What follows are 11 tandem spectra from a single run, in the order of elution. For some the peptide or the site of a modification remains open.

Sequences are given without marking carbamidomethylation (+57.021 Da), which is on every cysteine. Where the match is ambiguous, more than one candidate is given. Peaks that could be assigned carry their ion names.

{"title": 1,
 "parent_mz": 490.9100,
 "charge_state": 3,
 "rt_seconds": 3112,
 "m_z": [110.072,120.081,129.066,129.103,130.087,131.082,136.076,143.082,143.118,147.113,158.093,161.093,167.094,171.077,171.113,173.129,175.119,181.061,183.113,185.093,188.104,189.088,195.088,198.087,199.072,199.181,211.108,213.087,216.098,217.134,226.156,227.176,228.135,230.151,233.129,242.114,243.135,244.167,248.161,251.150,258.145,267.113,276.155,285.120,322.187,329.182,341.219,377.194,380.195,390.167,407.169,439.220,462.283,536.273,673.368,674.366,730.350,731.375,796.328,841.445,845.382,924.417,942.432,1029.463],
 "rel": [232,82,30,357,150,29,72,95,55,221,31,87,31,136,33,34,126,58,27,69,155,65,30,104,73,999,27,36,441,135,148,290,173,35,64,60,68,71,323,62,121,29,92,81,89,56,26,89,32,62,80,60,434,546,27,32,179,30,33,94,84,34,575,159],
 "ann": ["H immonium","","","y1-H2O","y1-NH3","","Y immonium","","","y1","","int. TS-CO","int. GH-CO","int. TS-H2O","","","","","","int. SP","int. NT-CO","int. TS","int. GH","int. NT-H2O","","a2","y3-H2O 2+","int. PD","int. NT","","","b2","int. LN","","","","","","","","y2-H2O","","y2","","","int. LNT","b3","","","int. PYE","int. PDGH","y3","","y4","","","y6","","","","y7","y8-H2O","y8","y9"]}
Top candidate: ILNTSPDGHPYEK
Confidence: 0.90
Taxon: Homo sapiens

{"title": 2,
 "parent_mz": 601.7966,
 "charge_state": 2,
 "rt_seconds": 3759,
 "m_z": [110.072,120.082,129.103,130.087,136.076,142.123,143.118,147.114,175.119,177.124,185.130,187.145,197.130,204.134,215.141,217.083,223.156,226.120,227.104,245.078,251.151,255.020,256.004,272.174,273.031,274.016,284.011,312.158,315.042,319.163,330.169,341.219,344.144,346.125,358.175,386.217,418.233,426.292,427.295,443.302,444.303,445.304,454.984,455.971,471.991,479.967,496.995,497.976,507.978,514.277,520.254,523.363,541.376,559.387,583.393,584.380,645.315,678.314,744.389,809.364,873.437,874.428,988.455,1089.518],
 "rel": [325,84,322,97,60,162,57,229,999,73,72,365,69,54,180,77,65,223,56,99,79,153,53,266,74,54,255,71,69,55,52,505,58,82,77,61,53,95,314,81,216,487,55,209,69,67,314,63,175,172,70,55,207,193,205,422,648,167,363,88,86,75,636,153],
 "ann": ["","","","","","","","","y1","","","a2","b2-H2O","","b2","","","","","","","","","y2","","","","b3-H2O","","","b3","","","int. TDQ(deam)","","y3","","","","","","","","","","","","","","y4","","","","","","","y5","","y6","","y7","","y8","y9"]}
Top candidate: LTDQ(deam)VMQNPR
Confidence: 0.99
Taxon: Homo sapiens

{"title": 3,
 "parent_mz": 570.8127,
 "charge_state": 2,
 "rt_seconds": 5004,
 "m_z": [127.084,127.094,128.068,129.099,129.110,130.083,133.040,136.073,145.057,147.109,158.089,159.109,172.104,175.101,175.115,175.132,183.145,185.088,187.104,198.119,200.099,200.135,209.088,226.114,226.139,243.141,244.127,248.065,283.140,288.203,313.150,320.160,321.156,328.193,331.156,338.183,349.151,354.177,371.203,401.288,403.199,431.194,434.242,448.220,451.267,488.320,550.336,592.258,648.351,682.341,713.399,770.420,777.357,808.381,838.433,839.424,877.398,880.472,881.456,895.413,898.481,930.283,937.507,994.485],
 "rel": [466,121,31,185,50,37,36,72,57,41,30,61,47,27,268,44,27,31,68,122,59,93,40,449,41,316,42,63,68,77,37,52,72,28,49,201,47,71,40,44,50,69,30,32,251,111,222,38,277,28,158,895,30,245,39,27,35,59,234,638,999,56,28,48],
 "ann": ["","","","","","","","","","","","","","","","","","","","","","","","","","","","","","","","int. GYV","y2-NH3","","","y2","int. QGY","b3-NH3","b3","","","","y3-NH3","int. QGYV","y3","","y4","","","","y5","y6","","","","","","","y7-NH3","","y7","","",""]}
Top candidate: (carb)-AKQGYVIYR
Confidence: 0.99
Taxon: Homo sapiens
Likely interfering peptide: GSVSCCSLLR (2+), giving b3 244.127, y2 288.203, y3 401.288, y4 488.320, y5 648.351, y6 808.381, y7 895.413, y8 994.485

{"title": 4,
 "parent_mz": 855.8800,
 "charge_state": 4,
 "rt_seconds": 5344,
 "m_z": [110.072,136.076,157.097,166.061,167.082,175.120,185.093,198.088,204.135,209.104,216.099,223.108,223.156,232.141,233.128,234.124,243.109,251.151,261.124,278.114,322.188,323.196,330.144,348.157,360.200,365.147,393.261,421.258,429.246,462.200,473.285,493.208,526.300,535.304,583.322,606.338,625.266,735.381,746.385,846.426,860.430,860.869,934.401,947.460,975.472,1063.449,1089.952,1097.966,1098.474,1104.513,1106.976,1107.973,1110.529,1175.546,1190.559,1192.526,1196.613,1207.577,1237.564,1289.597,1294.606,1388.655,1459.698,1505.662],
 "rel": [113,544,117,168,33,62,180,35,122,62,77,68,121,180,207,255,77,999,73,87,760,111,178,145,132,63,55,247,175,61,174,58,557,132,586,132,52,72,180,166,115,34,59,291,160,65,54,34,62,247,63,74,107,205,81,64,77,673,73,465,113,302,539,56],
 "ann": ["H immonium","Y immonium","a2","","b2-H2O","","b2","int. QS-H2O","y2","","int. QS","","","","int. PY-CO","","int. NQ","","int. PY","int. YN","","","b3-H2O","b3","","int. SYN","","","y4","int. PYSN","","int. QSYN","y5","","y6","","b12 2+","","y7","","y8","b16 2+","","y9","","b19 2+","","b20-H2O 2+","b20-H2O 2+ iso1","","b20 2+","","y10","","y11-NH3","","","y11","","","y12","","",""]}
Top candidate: PSYGSGYQSHQGQQQSYNQSPYSNYGPPQGK with an M+1 precursor
Confidence: 0.85
Other contenders: other [0.15]
Taxon: Homo sapiens

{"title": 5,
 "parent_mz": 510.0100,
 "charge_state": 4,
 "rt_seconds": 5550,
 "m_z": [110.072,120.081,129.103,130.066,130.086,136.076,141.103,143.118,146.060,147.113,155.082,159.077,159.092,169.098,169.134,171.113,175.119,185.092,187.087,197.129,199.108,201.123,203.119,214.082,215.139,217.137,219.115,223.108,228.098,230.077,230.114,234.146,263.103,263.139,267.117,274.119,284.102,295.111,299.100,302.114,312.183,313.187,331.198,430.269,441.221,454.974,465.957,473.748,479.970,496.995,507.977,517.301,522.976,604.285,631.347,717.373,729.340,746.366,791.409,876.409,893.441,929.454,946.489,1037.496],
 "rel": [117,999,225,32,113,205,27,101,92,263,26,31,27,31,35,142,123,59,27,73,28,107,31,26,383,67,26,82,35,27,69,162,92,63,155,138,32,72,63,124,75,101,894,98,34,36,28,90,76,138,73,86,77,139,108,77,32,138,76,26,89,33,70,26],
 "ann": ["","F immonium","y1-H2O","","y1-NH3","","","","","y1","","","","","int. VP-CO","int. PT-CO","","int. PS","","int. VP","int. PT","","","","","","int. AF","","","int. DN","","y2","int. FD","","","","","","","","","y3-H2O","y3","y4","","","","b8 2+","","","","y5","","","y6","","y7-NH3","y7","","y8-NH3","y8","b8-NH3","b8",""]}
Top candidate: RRAFNSVDPTFDNSVPSK
Confidence: 0.99
Taxon: Homo sapiens

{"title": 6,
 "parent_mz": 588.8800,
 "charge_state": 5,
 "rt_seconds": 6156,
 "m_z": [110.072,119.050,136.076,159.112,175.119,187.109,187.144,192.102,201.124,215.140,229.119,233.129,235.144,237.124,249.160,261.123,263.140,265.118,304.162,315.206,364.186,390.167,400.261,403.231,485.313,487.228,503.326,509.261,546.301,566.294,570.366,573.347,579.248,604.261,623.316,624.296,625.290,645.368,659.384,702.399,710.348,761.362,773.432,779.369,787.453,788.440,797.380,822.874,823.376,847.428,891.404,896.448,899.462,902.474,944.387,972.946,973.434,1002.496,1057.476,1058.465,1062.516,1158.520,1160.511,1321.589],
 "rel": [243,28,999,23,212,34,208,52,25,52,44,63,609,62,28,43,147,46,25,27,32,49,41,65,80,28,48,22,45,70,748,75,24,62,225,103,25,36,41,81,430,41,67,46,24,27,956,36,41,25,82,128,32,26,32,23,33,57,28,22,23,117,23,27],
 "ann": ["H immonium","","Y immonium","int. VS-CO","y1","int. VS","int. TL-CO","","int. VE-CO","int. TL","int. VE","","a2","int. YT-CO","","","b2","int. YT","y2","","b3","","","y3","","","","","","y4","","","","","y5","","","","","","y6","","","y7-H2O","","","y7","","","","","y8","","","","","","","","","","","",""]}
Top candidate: VYTLNEDRQWDDRGTGHVSSGYVER with an M+1 precursor
Confidence: 0.85
Other contenders: other [0.15]
Taxon: Homo sapiens

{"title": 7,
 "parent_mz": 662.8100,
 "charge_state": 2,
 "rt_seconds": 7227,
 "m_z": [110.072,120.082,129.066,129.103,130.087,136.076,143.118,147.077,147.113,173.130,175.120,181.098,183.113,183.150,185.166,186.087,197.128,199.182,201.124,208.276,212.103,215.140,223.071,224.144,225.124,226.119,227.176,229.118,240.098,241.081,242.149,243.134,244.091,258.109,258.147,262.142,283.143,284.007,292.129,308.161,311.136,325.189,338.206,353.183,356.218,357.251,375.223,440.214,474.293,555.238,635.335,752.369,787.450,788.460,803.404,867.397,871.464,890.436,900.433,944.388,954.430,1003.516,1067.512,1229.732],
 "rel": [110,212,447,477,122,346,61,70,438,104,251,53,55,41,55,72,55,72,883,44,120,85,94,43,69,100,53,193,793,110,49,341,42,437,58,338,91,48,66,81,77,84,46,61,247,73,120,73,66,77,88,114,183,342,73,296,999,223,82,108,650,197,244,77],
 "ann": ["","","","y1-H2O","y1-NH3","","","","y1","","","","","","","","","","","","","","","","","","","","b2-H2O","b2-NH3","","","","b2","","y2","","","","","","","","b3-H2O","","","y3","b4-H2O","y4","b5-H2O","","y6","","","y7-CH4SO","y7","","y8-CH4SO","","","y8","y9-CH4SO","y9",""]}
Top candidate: EQLSDMM(ox)VLDK
Confidence: 0.55
Other contenders: EQLSDM(ox)MVLDK [0.40]
Too few site-determining ions to place the modification firmly.
Taxon: Homo sapiens

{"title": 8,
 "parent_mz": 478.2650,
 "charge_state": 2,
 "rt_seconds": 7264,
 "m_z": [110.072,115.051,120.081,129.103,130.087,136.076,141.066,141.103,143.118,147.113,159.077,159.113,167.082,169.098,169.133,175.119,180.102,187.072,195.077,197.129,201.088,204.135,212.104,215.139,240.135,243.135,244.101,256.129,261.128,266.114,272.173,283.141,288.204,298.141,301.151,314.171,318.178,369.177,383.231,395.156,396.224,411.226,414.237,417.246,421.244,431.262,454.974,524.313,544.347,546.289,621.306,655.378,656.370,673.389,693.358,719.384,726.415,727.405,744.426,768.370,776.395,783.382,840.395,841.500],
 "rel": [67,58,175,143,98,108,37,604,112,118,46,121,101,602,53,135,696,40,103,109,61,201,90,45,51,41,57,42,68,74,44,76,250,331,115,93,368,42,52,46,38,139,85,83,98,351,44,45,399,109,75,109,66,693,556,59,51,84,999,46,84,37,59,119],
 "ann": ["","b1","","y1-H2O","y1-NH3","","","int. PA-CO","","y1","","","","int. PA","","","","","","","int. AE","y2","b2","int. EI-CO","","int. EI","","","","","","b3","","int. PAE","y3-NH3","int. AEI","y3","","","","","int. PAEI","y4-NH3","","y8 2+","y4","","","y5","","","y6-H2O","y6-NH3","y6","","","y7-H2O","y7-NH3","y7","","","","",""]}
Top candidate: (carb)-APAEILNGK
Confidence: 0.99
Taxon: Homo sapiens

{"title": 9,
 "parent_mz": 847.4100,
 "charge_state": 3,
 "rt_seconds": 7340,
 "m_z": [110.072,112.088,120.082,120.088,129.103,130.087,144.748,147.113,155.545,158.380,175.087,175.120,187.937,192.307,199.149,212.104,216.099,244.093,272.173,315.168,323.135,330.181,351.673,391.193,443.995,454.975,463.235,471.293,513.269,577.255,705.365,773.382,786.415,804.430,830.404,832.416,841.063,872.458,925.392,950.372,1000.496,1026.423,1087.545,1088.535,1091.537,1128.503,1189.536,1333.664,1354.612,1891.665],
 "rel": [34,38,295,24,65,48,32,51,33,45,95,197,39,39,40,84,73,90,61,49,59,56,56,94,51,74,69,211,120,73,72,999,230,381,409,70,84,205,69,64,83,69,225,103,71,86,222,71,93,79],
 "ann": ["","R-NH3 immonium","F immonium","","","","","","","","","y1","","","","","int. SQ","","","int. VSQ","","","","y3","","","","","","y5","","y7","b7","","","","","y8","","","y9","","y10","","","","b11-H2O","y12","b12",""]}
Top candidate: RVSSEQVCSSSFVSQVPVADSER
Confidence: 0.90
Taxon: Homo sapiens

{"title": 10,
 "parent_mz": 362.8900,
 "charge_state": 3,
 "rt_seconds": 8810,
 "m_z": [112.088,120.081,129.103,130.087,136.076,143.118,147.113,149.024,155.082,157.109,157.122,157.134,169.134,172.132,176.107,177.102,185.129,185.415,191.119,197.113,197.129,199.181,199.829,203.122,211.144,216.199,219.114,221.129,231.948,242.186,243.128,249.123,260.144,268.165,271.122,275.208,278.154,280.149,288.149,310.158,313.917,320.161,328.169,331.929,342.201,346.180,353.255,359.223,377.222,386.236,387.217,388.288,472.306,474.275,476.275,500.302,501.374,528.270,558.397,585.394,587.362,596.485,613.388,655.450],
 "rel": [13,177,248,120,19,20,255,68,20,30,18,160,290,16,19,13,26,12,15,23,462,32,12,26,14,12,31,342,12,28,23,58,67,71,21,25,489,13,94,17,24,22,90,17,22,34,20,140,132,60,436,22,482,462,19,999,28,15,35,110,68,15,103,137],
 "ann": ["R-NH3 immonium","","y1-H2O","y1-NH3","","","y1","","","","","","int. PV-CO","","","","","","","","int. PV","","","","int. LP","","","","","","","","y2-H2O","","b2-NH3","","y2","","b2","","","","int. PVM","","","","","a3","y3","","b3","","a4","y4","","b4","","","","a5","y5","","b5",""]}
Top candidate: RMVLLPVMK
Confidence: 0.99
Taxon: Homo sapiens

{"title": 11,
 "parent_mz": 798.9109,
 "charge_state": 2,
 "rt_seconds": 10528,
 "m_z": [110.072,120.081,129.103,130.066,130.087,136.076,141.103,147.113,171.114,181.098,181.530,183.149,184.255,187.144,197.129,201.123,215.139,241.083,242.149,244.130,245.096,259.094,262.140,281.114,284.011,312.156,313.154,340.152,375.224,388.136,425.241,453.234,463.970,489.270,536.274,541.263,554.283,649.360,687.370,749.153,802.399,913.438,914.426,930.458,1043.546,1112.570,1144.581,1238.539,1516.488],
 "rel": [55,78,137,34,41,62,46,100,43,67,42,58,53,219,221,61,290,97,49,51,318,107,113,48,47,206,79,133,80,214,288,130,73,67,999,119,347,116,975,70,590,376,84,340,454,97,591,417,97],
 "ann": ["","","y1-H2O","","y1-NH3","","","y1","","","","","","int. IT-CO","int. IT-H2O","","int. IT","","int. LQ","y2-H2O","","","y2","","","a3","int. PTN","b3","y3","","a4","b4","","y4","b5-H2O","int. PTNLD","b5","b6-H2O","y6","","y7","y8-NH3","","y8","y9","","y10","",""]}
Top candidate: (pyro)-QDIITLQDPTNLDK
Confidence: 0.99
Taxon: Homo sapiens

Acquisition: Material from Homo sapiens was analysed. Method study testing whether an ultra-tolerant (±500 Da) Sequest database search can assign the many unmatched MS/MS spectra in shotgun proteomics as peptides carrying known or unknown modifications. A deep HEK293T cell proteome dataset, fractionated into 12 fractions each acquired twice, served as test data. Experimental condition: strain: HEK293T; material: cells; method: Q Exactive, data-dependent MS/MS. Enzymatic digestion was performed using trypsin. For these spectra the fragmentation method was HCD.